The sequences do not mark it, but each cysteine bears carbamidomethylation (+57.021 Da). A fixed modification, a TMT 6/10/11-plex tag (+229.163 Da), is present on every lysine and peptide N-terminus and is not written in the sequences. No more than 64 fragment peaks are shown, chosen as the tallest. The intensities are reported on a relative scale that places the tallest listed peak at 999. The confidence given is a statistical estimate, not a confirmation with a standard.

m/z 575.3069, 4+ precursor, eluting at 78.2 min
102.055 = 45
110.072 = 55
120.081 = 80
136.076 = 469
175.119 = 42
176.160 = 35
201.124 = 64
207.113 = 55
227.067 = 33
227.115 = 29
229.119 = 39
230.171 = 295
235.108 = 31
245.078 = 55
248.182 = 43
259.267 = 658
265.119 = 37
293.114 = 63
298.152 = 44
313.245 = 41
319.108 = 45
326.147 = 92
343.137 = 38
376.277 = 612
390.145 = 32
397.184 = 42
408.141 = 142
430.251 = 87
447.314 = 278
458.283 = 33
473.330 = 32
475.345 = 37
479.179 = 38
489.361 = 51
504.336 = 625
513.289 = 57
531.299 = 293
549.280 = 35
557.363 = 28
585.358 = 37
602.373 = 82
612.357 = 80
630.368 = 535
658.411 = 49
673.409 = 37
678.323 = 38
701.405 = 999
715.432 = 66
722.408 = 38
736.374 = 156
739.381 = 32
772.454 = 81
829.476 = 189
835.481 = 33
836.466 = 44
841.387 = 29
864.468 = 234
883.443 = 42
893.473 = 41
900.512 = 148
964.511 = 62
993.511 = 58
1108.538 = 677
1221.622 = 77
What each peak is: 376.277 is y(1) +K | 447.314 is y(2) +A | 504.336 is y(3) +G | 722.408 is y(5) +M[Oxidation]A | 893.473 is y(8) +GGG | 964.511 is y(9) +A | 430.251 is b(2) +AE | 531.299 is b(3) +T | 630.368 is b(4) +V | 701.405 is b(5) +A | 864.468 is b(6) +Y | 993.511 is b(7) +E | 1108.538 is b(8) +D | 1221.622 is b(9) +L | 557.363 is y(4)-H2O | 658.411 is y(5)-CH4SO | 715.432 is y(6)-CH4SO | 772.454 is y(7)-CH4SO | 829.476 is y(8)-CH4SO | 900.512 is y(9)-CH4SO | 513.289 is b(3)-H2O | 612.357 is b(4)-H2O | 602.373 is a(4) | 673.409 is a(5) | 201.124 is internal TV | 207.113 is internal AY-CO | 227.067 is internal ED-H2O | 229.119 is internal DL | 235.108 is internal AY | 245.078 is internal ED | 265.119 is internal YE-CO | 293.114 is internal YE | 319.108 is internal GGGM[Oxidation] | 408.141 is internal YED | 479.179 is internal AYED | 102.055 is Imm-E | 136.076 is Imm-Y | 230.171 is intact tag
Hits: {"AETVAYEDLLAGGGM[Oxidation]AGAK": "99%"}
PTMs: oxidation on M15
Elemental formula: C94[13C]8H166N22[15N]2O33S
Calculated monoisotopic mass: 2297.1979 Da
Share of listed intensity explained: 79%
Bonds covered: 14 of 18
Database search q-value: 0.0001
Protein match: Ribosome-binding ATPase YchF (ychF, P37518)
Position in protein: 322-340
Species: Bacillus subtilis
Another precursor seems to contribute: DLYDFYENPYR, 3+, precursor 575.28. Ions: 175.119 is y(1) | 458.283 is b(2) | 549.280 is y(4) | 678.323 is y(5) | 736.374 is b(4) | 841.387 is y(6) | 883.443 is b(5)

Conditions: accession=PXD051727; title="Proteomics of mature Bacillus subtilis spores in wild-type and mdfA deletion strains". The biological material was derived from Bacillus subtilis PY79. Protease used: trypsin. These spectra were measured on Orbitrap Fusion.